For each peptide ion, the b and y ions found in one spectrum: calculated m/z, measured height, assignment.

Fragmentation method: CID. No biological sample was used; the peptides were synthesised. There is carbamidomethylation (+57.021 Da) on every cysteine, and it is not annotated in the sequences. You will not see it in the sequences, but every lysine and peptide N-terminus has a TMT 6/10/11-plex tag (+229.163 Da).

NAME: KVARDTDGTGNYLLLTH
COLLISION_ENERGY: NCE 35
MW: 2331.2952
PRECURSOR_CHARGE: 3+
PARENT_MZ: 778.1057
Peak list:
peak 257.124 5 <y2>
peak 370.208 3 <y3>
peak 457.321 2 <b4²⁺>
peak 465.756 1 <y8²⁺>
peak 483.293 2 <y4>
peak 514.834 7 <b5²⁺>
peak 565.358 2 <b6²⁺>
peak 587.428 2 <b1>
peak 596.377 1 <y5>
peak 602.304 1 <y11²⁺>
peak 622.872 46 <b7²⁺>
peak 651.383 2 <b8²⁺>
peak 686.497 2 <b2>
peak 701.906 3 <b9²⁺>
peak 710.341 1 <y13²⁺>
peak 730.417 2 <b10²⁺>
peak 757.534 9 <b3>
peak 759.440 4 <y6>
peak 787.439 10 <b11²⁺>
peak 788.392 2 <y14²⁺>
peak 868.970 36 <b12²⁺>
peak 873.483 1 <y7>
peak 925.512 65 <b13²⁺>
peak 982.054 100 <b14²⁺>
peak 1028.662 3 <b5>
peak 1038.596 82 <b15²⁺>
peak 1088.573 48 <y10>
peak 1244.736 6 <b7>
peak 1304.648 1 <y12>

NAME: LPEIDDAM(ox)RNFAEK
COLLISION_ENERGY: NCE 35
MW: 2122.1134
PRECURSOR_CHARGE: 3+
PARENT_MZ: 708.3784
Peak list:
peak 343.254 43 <b1>
peak 376.276 14 <y1>
peak 569.350 14 <b3>
peak 576.355 14 <y3>
peak 606.324 100 <y8²⁺>
peak 663.837 86 <y9²⁺>
peak 682.434 14 <b4>
peak 777.893 29 <y11²⁺>
peak 797.461 57 <b5>
peak 890.940 100 <y13²⁺>
peak 912.488 71 <b6>
peak 983.525 14 <b7>

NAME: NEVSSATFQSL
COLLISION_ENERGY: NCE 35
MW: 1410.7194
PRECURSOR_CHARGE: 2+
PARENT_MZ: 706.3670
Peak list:
peak 219.134 9 <y2>
peak 347.193 35 <y3>
peak 473.256 9 <b2>
peak 494.261 30 <y4>
peak 572.324 65 <b3>
peak 595.309 57 <y5>
peak 659.356 35 <b4>
peak 666.346 22 <y6>
peak 746.388 22 <b5>
peak 753.378 17 <y7>
peak 817.425 91 <b6>
peak 840.410 39 <y8>
peak 918.473 100 <b7>
peak 939.478 9 <y9>
peak 1065.541 78 <b8>
peak 1193.600 30 <b9>

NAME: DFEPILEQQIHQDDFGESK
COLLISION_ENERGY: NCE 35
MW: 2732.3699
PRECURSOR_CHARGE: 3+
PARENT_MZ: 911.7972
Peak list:
peak 345.197 13 <b1>
peak 376.276 11 <y1>
peak 463.308 38 <y2>
peak 492.266 10 <b2>
peak 577.780 2 <y8²⁺>
peak 592.350 11 <y3>
peak 621.308 62 <b3>
peak 646.309 40 <y9²⁺>
peak 649.372 44 <y4>
peak 702.852 13 <y10²⁺>
peak 718.361 10 <b4>
peak 766.881 4 <y11²⁺>
peak 790.420 33 <b11²⁺>
peak 796.440 96 <y5>
peak 830.910 6 <y12²⁺>
peak 831.445 82 <b5>
peak 854.449 63 <b12²⁺>
peak 895.431 5 <y13²⁺>
peak 911.467 3 <y6>
peak 944.529 55 <b6>
peak 951.973 10 <y14²⁺>
peak 969.476 100 <b14²⁺>
peak 1008.515 6 <y15²⁺>
peak 1026.494 78 <y7>
peak 1043.010 24 <b15²⁺>
peak 1057.042 38 <y16²⁺>
peak 1071.521 12 <b16²⁺>
peak 1073.572 57 <b7>
peak 1121.563 5 <y17²⁺>
peak 1136.042 19 <b17²⁺>
peak 1154.553 57 <y8>
peak 1179.558 8 <b18²⁺>
peak 1195.097 12 <y18²⁺>
peak 1201.630 22 <b8>
peak 1291.612 69 <y9>
peak 1329.689 35 <b9>
peak 1404.696 12 <y10>
peak 1442.773 53 <b10>
peak 1532.754 2 <y11>
peak 1579.832 2 <b11>

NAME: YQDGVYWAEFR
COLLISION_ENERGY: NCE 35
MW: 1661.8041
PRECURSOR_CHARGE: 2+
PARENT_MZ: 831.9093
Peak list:
peak 322.187 18 <y2>
peak 393.234 7 <b1>
peak 451.230 2 <y3>
peak 521.292 5 <b2>
peak 522.267 4 <y4>
peak 635.796 6 <y10²⁺>
peak 636.319 100 <b3>
peak 693.341 9 <b4>
peak 708.346 4 <y5>
peak 792.409 12 <b5>
peak 871.410 11 <y6>
peak 955.472 15 <b6>
peak 970.478 2 <y7>
peak 1027.500 89 <y8>
peak 1141.552 5 <b7>
peak 1142.526 12 <y9>
peak 1212.589 11 <b8>
peak 1270.585 10 <y10>
peak 1341.631 19 <b9>
peak 1488.700 4 <b10>

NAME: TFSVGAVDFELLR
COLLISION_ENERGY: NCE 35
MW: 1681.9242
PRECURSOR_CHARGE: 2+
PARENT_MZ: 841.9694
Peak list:
peak 288.203 2 <y2>
peak 331.218 8 <b1>
peak 396.716 3 <y6²⁺>
peak 401.287 13 <y3>
peak 446.250 1 <y7²⁺>
peak 478.286 9 <b2>
peak 565.318 22 <b3>
peak 664.387 19 <b4>
peak 677.398 100 <y5>
peak 721.408 14 <b5>
peak 792.425 28 <y6>
peak 891.493 22 <y7>
peak 962.531 8 <y8>
peak 1006.541 79 <b8>
peak 1019.552 38 <y9>
peak 1118.620 11 <y10>
peak 1153.609 5 <b9>
peak 1205.652 17 <y11>
peak 1282.652 14 <b10>
peak 1352.721 18 <y12>
peak 1395.736 5 <b11>
peak 1508.820 7 <b12>

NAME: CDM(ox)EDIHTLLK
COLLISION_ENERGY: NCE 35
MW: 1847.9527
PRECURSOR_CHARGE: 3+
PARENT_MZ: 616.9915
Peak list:
peak 352.249 4 <y4²⁺>
peak 376.276 49 <y1>
peak 420.779 20 <y5²⁺>
peak 477.321 61 <y6²⁺>
peak 489.360 71 <y2>
peak 505.228 20 <b2>
peak 534.834 3 <y7²⁺>
peak 573.742 54 <b7²⁺>
peak 599.356 6 <y8²⁺>
peak 602.444 77 <y3>
peak 624.265 29 <b8²⁺>
peak 652.263 1 <b3>
peak 672.873 9 <y9²⁺>
peak 680.807 22 <b9²⁺>
peak 703.492 74 <y4>
peak 737.349 23 <b10²⁺>
peak 781.306 6 <b4>
peak 840.550 6 <y5>
peak 896.333 100 <b5>
peak 1009.417 33 <b6>

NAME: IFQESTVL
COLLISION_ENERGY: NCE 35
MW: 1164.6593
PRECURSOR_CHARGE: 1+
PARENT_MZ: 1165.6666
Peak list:
peak 343.254 16 <b1>
peak 490.323 32 <b2>
peak 618.381 53 <b3>
peak 747.424 95 <b4>
peak 834.456 53 <b5>
peak 935.504 100 <b6>
peak 1034.572 95 <b7>

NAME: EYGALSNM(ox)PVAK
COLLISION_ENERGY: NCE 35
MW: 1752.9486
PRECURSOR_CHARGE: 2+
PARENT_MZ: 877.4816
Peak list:
peak 376.276 50 <y1>
peak 447.313 25 <y2>
peak 643.434 100 <y4>
peak 650.335 50 <b4>
peak 763.419 50 <b5>
peak 850.451 25 <b6>
peak 964.494 25 <b7>
peak 991.544 25 <y7>
peak 1111.529 50 <b8>
peak 1378.687 25 <b11>

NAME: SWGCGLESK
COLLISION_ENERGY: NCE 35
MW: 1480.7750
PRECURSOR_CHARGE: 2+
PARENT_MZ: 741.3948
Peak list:
peak 317.202 37 <b1>
peak 376.276 24 <y1>
peak 463.308 100 <y2>
peak 503.282 33 <b2>
peak 560.303 22 <b3>
peak 583.297 4 <y8²⁺>
peak 592.350 47 <y3>
peak 705.434 16 <y4>
peak 720.334 29 <b4>
peak 762.456 45 <y5>
peak 777.355 17 <b5>
peak 890.439 37 <b6>
peak 922.487 25 <y6>
peak 979.508 79 <y7>
peak 1019.482 85 <b7>
peak 1106.514 18 <b8>
peak 1165.587 57 <y8>

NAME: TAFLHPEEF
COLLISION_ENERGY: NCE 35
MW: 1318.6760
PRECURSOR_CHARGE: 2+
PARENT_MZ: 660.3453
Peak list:
peak 295.129 3 <y2>
peak 331.218 1 <b1>
peak 386.187 3 <y6²⁺>
peak 400.237 10 <b5²⁺>
peak 402.255 3 <b2>
peak 448.763 2 <b6²⁺>
peak 513.284 36 <b7²⁺>
peak 521.224 62 <y4>
peak 549.323 18 <b3>
peak 577.806 86 <b8²⁺>
peak 662.407 4 <b4>
peak 771.367 13 <y6>
peak 799.466 100 <b5>
peak 1025.562 1 <b7>

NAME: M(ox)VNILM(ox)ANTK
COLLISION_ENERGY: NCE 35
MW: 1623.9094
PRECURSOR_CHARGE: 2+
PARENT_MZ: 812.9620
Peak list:
peak 376.276 69 <y1>
peak 377.206 56 <b1>
peak 476.274 38 <b2>
peak 477.323 38 <y2>
peak 590.317 31 <b3>
peak 591.366 50 <y3>
peak 662.403 62 <y4>
peak 703.401 100 <b4>
peak 816.485 19 <b5>
peak 922.523 88 <y6>
peak 963.521 31 <b6>
peak 1034.558 12 <b7>
peak 1035.607 31 <y7>
peak 1148.600 19 <b8>
peak 1149.650 69 <y8>
peak 1248.718 38 <y9>
peak 1249.648 38 <b9>

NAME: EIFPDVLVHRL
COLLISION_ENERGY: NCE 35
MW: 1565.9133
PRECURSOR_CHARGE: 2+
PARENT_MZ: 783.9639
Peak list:
peak 288.203 1 <y2>
peak 359.213 26 <b1>
peak 425.262 4 <y3>
peak 472.297 26 <b2>
peak 524.330 3 <y4>
peak 619.365 31 <b3>
peak 637.414 6 <y5>
peak 640.366 4 <b9²⁺>
peak 716.418 2 <b4>
peak 718.417 23 <b10²⁺>
peak 736.483 100 <y6>
peak 831.445 85 <b5>
peak 851.510 3 <y7>
peak 930.513 9 <b6>
peak 948.562 39 <y8>
peak 1043.597 11 <b7>
peak 1095.631 26 <y9>
peak 1142.666 15 <b8>
peak 1208.715 18 <y10>
peak 1279.725 3 <b9>

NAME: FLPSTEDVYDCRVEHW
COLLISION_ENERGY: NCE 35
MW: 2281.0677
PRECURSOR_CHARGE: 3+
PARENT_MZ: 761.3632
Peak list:
peak 342.156 7 <y2>
peak 377.239 4 <b1>
peak 443.703 8 <y6²⁺>
peak 471.199 1 <y3>
peak 490.323 15 <b2>
peak 501.217 3 <y7²⁺>
peak 570.267 1 <y4>
peak 582.748 5 <y8²⁺>
peak 587.375 2 <b3>
peak 632.282 10 <y9²⁺>
peak 674.407 4 <b4>
peak 689.796 3 <y10²⁺>
peak 726.368 2 <y5>
peak 775.455 7 <b5>
peak 856.911 12 <b12²⁺>
peak 886.399 5 <y6>
peak 896.883 2 <y14²⁺>
peak 904.498 5 <b6>
peak 906.445 15 <b13²⁺>
peak 953.425 2 <y15²⁺>
peak 970.967 100 <b14²⁺>
peak 1001.426 8 <y7>
peak 1019.525 24 <b7>
peak 1039.496 28 <b15²⁺>
peak 1118.593 6 <b8>
peak 1164.489 9 <y8>
peak 1378.584 1 <y10>
peak 1396.683 9 <b10>